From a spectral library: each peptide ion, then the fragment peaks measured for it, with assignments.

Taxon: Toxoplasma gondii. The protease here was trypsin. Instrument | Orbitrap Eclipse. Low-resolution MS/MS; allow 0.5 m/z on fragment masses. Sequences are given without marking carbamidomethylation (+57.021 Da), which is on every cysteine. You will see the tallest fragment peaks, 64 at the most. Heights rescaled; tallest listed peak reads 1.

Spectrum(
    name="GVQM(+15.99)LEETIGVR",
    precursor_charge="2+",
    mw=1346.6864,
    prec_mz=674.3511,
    peaks=[(101.11, 0.25), (102.08, 0.09), (120.08, 0.12), (129.12, 0.34, "a2"), (136.11, 0.15), (147.18, 0.12), (157.18, 0.21, "b2"), (173.14, 0.10), (174.02, 0.11), (175.15, 0.24, "y1"), (199.12, 0.17), (201.12, 0.09), (227.16, 0.26), (243.05, 0.09), (258.19, 0.12), (259.09, 0.16), (261.13, 0.09), (272.24, 0.13), (276.09, 0.10), (285.25, 0.14, "b3"), (331.32, 0.20, "y3"), (367.43, 0.12), (372.16, 0.14), (428.28, 0.09), (432.17, 0.13, "b4"), (444.38, 0.18, "y4"), (469.25, 0.10), (511.60, 0.09), (517.32, 0.11, "a5"), (525.44, 0.11), (539.60, 0.10), (545.38, 0.24, "b5 or y5"), (546.31, 0.13), (555.31, 0.18), (556.04, 0.09), (580.52, 0.15), (581.86, 0.09), (587.53, 1.00, "y10-H2O²⁺"), (594.42, 0.09), (596.60, 0.20, "y10²⁺"), (610.36, 0.11), (613.87, 0.11), (624.83, 0.12), (630.37, 0.21), (631.34, 0.12), (633.13, 0.13), (642.34, 0.21), (643.04, 0.28), (656.37, 0.13, "b6-H2O"), (657.22, 0.18), (665.58, 0.14, "precursor-H2O²⁺"), (738.47, 0.22), (739.61, 0.11), (803.53, 0.56, "y7"), (804.58, 0.25, "y7 13C"), (877.57, 0.14), (916.58, 0.56, "y8"), (917.64, 0.29, "y8 13C"), (999.64, 0.18, "b9-H2O"), (1000.68, 0.17), (1049.73, 0.26), (1063.61, 0.23, "y9"), (1064.57, 0.15, "y9 13C"), (1174.72, 0.09)]
)
Match confidence: 99%